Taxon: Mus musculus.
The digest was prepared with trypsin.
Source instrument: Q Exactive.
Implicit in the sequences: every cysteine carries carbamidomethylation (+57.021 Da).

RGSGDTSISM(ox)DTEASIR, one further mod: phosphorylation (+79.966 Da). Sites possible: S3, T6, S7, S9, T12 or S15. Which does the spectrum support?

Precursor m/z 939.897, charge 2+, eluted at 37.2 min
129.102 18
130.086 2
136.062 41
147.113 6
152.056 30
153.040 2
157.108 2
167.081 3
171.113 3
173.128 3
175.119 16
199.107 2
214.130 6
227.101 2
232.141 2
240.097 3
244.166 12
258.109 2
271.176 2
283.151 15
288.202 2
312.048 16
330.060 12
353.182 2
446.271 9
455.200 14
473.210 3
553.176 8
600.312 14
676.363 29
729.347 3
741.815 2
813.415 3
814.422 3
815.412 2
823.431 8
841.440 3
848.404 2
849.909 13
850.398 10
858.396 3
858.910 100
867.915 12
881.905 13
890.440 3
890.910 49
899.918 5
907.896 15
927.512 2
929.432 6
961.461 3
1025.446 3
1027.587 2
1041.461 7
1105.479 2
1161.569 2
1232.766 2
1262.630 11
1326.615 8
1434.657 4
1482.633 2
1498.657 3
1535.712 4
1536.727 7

Judged by b5 at 553.176, y12 at 1326.615 and y14 at 1498.657, the fit is to S3 and not to T6. Putting the modification on S3 matches b5 at 553.176, y12 at 1326.615 and y14 at 1498.657; putting it on S7 does not. Supporting ion data: b5 at 553.176, y9 at 1025.446 and y12 at 1326.615. Fit: S3, not S9. S3 is the site: RGS(ph)GDTSISM(ox)DTEASIR.

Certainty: near certain, 99%
Labelled peaks:
m/z 157.108: y1-H2O
m/z 175.119: y1
m/z 214.130: b2
m/z 271.176: y2-NH3
m/z 283.151: b3-H3PO4
m/z 288.202: y2
m/z 446.271: y4
m/z 455.200: b5-H3PO4
m/z 553.176: b5
m/z 676.363: y6
m/z 890.910: precursor-H3PO4^2
m/z 907.896: precursor-CH4SO^2
m/z 961.461: y9-CH4SO
m/z 1025.446: y9
m/z 1161.569: y11-CH4SO
m/z 1326.615: y12
m/z 1498.657: y14